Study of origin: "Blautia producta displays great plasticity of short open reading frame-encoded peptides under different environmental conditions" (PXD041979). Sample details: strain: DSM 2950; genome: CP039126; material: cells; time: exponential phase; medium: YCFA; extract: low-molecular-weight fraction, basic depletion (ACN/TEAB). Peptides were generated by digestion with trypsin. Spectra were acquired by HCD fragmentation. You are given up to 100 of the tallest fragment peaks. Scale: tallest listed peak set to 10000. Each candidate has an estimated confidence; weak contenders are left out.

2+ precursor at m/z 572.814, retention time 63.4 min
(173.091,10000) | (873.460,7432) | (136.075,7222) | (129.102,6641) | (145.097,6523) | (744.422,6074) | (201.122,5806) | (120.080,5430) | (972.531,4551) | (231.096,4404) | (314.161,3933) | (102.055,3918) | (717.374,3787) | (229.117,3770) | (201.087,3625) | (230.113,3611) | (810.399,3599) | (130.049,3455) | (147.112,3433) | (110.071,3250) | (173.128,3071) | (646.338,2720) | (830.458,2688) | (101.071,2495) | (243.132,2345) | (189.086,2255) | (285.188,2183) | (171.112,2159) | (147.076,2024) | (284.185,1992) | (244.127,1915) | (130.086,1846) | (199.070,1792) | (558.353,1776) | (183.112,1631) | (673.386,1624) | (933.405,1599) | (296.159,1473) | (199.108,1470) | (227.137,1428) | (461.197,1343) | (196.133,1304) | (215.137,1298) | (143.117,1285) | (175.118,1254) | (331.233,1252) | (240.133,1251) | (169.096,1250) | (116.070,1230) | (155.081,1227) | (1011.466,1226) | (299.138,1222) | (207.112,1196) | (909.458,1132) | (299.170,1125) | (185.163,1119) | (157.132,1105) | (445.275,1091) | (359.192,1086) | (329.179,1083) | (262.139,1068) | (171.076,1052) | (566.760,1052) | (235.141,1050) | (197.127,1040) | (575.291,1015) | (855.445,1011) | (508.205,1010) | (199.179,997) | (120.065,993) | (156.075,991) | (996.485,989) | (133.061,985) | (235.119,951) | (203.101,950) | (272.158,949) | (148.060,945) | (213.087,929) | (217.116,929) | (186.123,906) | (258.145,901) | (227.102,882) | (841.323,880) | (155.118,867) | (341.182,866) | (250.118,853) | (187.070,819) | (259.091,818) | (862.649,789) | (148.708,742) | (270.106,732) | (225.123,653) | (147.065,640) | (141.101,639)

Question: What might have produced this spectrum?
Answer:
#1 TAVEADLNALK (very high)

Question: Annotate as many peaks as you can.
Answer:
immonium E 102.055
y1-H2O 129.102
y1-NH3 130.086
a2 145.097
y1 147.112
b2-H2O 155.081
b2 173.091
b3 272.158
internal LNA 299.170
y3 331.233
y4 445.275
y5 558.353
y6 673.386
y7 744.422
y8-H2O 855.445
y8 873.460
y9 972.531

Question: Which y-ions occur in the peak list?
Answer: y1, y3, y4, y5, y6, y7, y8 and y9.

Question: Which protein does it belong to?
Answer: Chaperone protein DnaK (dnaK, A0ABX6JFW4), residues 536 to 546.

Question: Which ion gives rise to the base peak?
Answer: m/z 173.091 = b2; the first 2 residues (TA), charge 1+.

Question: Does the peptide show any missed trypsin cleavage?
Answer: There are none.